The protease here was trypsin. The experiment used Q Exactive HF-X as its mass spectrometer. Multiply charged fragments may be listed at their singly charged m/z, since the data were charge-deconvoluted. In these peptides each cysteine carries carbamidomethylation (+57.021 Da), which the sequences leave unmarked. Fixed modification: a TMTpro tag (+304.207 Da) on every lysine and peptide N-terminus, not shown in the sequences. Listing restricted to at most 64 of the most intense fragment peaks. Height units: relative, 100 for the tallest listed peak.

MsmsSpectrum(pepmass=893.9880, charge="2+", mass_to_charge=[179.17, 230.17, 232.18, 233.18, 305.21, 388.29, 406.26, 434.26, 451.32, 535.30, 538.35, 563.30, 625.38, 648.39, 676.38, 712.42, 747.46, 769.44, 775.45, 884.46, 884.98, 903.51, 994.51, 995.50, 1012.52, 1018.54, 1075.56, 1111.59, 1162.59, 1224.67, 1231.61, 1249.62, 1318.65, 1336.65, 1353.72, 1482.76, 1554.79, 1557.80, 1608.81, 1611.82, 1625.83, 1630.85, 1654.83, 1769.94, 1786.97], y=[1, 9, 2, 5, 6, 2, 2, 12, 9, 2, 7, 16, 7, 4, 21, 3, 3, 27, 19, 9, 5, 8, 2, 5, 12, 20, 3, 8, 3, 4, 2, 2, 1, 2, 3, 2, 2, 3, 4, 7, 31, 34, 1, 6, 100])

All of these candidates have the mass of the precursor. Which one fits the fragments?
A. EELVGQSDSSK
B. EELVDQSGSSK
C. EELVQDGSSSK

C fits best.

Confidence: 99%
Assigned peaks: whole tag (305.21), a_1 (406.26), b_1 (434.26), y_1 (451.32), a_2 (535.30), y_2 (538.35), b_2 (563.30), y_3 (625.38), a_3 (648.39), b_3 (676.38), y_4 (712.42), a_4 (747.46), y_5 (769.44), b_4 (775.45), y_6 (884.46), precursor-H2O^2 (884.98), b_5 (903.51), y_7-H2O (994.51), y_7-NH3 (995.50), y_7 (1012.52), b_6 (1018.54), b_7 (1075.56), y_8 (1111.59), b_8 (1162.59), y_9 (1224.67), b_9-H2O (1231.61), b_9 (1249.62), b_10-H2O (1318.65), b_10 (1336.65), y_10 (1353.72), precursor (1786.97)